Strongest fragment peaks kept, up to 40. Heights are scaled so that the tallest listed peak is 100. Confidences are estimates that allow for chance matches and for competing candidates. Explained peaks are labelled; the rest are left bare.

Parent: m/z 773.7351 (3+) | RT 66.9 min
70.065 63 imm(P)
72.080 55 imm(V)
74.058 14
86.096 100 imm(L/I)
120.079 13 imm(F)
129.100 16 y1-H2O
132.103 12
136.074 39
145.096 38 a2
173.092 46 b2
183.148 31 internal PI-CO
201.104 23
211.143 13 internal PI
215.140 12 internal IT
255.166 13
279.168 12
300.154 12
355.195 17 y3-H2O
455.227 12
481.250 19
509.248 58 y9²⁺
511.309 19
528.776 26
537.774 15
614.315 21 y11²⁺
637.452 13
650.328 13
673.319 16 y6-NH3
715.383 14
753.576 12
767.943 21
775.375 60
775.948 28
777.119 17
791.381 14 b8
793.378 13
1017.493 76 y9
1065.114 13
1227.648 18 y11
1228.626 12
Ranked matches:
1. TASGVFDIITSPIPTESMVEPK | 60%
Neutral mass: 2318.183 Da

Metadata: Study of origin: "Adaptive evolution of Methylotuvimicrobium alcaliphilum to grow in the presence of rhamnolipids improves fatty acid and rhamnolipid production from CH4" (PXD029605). Source species: Methylotuvimicrobium alcaliphilum 20Z. Experimental condition: material: cells; medium: Pi medium with methane. Enzyme: trypsin. Mass spectrometer used: 6550 iFunnel Q-TOF LC/MS.